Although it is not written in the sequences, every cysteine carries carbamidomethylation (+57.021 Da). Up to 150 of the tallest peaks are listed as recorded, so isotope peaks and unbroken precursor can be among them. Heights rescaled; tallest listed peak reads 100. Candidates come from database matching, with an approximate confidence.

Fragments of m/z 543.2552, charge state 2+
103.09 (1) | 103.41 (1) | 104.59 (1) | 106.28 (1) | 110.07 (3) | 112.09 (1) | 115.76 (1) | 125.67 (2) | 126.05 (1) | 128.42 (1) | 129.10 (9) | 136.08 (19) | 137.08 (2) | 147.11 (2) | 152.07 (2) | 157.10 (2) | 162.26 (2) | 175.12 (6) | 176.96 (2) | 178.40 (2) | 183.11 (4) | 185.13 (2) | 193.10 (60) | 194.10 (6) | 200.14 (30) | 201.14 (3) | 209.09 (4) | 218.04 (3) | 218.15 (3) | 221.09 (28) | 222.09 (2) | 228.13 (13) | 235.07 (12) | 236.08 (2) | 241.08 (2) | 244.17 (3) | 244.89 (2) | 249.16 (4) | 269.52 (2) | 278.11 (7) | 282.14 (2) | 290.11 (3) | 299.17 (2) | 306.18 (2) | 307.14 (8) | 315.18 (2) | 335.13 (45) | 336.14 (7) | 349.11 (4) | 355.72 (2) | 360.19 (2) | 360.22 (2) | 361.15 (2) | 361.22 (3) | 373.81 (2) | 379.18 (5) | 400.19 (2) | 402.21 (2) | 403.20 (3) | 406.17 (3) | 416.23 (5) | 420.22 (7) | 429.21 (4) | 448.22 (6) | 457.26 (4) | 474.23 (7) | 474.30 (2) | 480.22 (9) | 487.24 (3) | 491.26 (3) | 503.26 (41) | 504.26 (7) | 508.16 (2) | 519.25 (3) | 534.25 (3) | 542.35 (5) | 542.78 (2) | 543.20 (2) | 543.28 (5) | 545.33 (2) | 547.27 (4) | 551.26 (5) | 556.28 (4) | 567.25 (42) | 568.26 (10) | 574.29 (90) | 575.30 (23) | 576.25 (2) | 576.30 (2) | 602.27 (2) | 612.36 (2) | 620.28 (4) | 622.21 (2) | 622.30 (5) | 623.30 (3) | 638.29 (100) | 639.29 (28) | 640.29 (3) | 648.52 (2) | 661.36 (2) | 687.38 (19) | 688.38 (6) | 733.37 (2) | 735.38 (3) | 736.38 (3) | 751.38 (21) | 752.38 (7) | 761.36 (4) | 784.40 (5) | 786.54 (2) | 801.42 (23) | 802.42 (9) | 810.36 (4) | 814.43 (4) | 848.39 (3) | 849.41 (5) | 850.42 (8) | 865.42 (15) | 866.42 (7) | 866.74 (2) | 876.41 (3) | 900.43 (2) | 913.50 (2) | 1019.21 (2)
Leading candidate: GYNIASTGM[+15.9949]R
Conf.: very high
Close rivals: nothing close
Modifications: oxidation on M9
Chemical formula: C44H72N14O16S
Share of listed intensity explained: 77%
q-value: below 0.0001
Residues whose order the peaks leave open: G1-Y2, G8-M9
What each peak is:
m/z 112.09: R-NH3 immonium
m/z 136.08: Y immonium
m/z 137.08: Y immonium isotope
m/z 175.12: y1
m/z 185.13: int(IA)
m/z 193.10: a2
m/z 194.10: a2 isotope
m/z 200.14: int(NI-CO)
m/z 201.14: int(NI-CO) isotope
m/z 221.09: b2
m/z 222.09: b2 isotope
m/z 228.13: int(NI)
m/z 278.11: int(YN)
m/z 299.17: int(NIA)
m/z 307.14: a3
m/z 315.18: y3-CH4SO
m/z 335.13: b3
m/z 336.14: b3 isotope
m/z 379.18: y3
m/z 416.23: y4-CH4SO
m/z 420.22: a4
m/z 448.22: b4
m/z 480.22: y4
m/z 491.26: a5
m/z 503.26: y5-CH4SO
m/z 504.26: y5-CH4SO isotope
m/z 519.25: b5
m/z 534.25: precursor-H2O 2+
m/z 567.25: y5
m/z 568.26: y5 isotope
m/z 574.29: y6-CH4SO
m/z 575.30: y6-CH4SO isotope
m/z 576.30: y6-CH4SO 2nd isotope
m/z 620.28: y6-H2O
m/z 638.29: y6
m/z 639.29: y6 isotope
m/z 640.29: y6 2nd isotope
m/z 687.38: y7-CH4SO
m/z 688.38: y7-CH4SO isotope
m/z 733.37: y7-H2O
m/z 751.38: y7
m/z 752.38: y7 isotope
m/z 801.42: y8-CH4SO
m/z 802.42: y8-CH4SO isotope
m/z 848.39: y8-NH3
m/z 865.42: y8
m/z 866.42: y8 isotope

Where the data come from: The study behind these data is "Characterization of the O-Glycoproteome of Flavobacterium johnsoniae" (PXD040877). Sample organism: Flavobacterium johnsoniae UW101. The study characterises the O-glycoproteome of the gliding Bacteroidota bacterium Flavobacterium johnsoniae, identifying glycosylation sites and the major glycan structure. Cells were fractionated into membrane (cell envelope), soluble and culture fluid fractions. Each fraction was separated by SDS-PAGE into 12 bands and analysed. The peptides result from digestion with trypsin. Note that the instrument was Orbitrap Fusion Lumos.